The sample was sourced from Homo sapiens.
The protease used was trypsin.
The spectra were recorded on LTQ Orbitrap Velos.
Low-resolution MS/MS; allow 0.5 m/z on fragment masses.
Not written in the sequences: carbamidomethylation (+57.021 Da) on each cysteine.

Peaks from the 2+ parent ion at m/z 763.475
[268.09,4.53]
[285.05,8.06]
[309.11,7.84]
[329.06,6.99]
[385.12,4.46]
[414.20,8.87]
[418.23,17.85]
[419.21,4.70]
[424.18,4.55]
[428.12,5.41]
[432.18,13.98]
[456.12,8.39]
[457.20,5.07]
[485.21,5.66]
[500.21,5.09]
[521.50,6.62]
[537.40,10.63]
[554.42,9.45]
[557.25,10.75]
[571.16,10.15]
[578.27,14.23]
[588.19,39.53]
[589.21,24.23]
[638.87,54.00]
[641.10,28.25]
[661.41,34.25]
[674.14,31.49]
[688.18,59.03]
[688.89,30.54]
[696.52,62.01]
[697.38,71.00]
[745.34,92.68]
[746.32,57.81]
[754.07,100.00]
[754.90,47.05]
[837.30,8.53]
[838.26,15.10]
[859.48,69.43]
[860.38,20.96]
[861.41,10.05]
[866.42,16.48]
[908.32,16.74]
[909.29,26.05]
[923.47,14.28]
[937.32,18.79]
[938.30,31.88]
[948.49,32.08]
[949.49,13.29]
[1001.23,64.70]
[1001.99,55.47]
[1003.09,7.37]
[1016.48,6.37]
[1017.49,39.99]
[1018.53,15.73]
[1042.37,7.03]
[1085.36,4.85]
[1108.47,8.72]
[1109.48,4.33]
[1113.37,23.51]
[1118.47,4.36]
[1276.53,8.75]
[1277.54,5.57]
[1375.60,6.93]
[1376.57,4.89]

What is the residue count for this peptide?
Length: 13 residues.

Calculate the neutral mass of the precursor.
Using (m/z − 1.00728) × 2, the mass is 1524.935 Da.

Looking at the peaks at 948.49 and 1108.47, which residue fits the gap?
The match is cysteine (C) with carbamidomethylation: gap 159.98, residue mass 160.03.

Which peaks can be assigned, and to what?
754.07 [precursor-H2O++]; 697.38 [y12++]; 638.87 [b11++]; 948.49 [b8]; 641.10 [y11++]; 418.23 [y4]; 578.27 [y5]; 949.49 [b8 isotope]; 1276.53 [b11]; 1108.47 [b9]; 1277.54 [b11 isotope]; 419.21 [y4 isotope]; 1118.47 [y10]; 1109.48 [b9 isotope]

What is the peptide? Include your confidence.
K(+4.03)LR(+6.02)QELGICPAVK(+4.03)
Est. probability: 99%

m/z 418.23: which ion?
m/z 418.23: y4, the last 4 residues (PAVK), charge 1+.

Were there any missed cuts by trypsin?
Count: 0.

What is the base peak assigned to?
The peak at m/z 754.07 belongs to precursor-H2O++, i.e. the whole peptide after loss of water.

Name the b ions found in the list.
b8, b9 and b11.